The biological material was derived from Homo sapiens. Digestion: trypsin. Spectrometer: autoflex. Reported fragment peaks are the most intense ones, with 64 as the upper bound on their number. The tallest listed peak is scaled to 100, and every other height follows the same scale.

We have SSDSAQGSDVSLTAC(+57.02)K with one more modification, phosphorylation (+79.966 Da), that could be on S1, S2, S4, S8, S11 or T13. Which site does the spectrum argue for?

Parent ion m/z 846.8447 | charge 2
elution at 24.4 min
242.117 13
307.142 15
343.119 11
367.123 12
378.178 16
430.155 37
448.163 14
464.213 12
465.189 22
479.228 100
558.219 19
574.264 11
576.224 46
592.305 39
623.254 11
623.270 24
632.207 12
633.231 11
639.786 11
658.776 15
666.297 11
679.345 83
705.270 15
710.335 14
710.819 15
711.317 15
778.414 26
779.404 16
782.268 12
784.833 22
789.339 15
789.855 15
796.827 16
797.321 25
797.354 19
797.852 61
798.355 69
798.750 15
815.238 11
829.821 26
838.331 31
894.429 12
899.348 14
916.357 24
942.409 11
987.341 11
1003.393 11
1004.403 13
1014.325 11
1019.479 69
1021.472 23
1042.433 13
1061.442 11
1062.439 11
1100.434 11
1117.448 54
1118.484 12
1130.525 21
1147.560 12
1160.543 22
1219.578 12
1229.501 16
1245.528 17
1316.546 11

The answer is S8, corresponding to SSDSAQGS(+79.97)DVSLTAC(+57.02)K. When tested against y6 at 679.345, y7 at 778.414 and b10 at 1014.325, the placement at S8 holds and the placement at S11 does not. Agreement with b6 at 576.224, y11^2 at 623.270 and y10 at 1117.448 is found for S8 but not for S4. The ion evidence from y4 at 479.228, y5 at 592.305 and y6 at 679.345 matches a modified S8 and not a modification on T13.

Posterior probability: 0.99
Annotated peaks: 307.142 y2; 378.178 y3; 430.155 b5-H2O; 448.163 b5; 479.228 y4; 558.219 b6-H2O; 574.264 y11-H3PO4^2; 576.224 b6; 592.305 y5; 623.270 y11^2; 633.231 b7; 658.776 y12^2; 679.345 y6; 710.819 y14-H3PO4^2; 711.317 y14-H3PO4^2 13C; 778.414 y7; 797.852 precursor-H3PO4^2; 798.355 precursor-H3PO4^2 13C; 838.331 precursor-NH3^2; 916.357 b10-H3PO4; 1003.393 b11-H3PO4; 1004.403 b11-H3PO4 13C; 1014.325 b10; 1019.479 y10-H3PO4; 1042.433 y9-H2O; 1100.434 y10-NH3; 1117.448 y10; 1147.560 y11-H3PO4; 1245.528 y11; 1316.546 y12